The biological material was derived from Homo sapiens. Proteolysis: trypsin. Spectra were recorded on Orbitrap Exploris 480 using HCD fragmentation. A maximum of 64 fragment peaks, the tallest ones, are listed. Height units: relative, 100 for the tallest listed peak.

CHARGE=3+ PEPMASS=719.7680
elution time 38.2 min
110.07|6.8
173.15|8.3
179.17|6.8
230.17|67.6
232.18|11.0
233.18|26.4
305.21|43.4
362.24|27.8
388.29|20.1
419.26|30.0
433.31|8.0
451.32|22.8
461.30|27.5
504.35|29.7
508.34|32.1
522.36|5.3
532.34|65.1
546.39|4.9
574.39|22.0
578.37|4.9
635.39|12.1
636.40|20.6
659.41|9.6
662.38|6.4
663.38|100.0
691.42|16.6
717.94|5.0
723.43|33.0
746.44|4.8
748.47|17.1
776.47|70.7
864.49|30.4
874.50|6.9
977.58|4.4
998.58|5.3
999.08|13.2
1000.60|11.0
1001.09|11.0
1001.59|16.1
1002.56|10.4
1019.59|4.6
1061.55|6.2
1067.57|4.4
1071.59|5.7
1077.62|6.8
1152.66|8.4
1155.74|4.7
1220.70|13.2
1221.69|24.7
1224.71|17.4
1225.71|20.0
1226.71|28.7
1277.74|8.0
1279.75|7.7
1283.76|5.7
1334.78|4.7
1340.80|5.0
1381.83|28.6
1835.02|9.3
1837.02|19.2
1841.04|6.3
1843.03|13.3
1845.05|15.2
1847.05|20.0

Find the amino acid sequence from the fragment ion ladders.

A neutral mass of 2156.282 Da follows from the precursor at m/z 719.7680 with charge 3+.

y-ion series, C-terminus onward, starting at 19.018 (water plus a proton):
y1 451.32: +432.30 = K(+304.21)
y2 508.34: +57.02 = G
y3 636.40: +128.06 = Q
y4 723.43: +87.03 = S
y5 1155.74: +432.31 = K(+304.21)
y7 1381.83: +226.09 = a gap, perhaps E + P
Remainder from the last y ion to MH+: 775.46 = a gap, not read here

b series, N-terminal residue first, counted from a proton (1.007):
b1 362.24: +361.23 = G with the terminal +304.21
b2 419.26: +57.02 = G
b3 532.34: +113.08 = L/I
b4 663.38: +131.04 = M
b5 776.47: +113.09 = L/I
b7 1002.56: +226.09 = a gap, perhaps E + P

Sequence with mass gaps: [TMTpro]-GGLML[226.09 Da]K[TMTpro]SQGK[TMTpro]. Each L may be isoleucine.

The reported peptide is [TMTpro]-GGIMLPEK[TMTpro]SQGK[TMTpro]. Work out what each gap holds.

226.09: PE, 226.095 by calculation
The peptide's calculated mass is 2156.281 Da.

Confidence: firm, 99%
Peak labels:
305.21 → cleaved tag
362.24 → b1
419.26 → b2
433.31 → y1-H2O
451.32 → y1
504.35 → a3
508.34 → y2
532.34 → b3
578.37 → y5^2
635.39 → a4
636.40 → y3
659.41 → internal PEK[TMTpro]
663.38 → b4
691.42 → y7^2
717.94 → b8^2
723.43 → y4
746.44 → internal PEK[TMTpro]S
748.47 → a5
776.47 → b5
874.50 → internal PEK[TMTpro]SQ
1002.56 → b7
1155.74 → y5
1381.83 → y7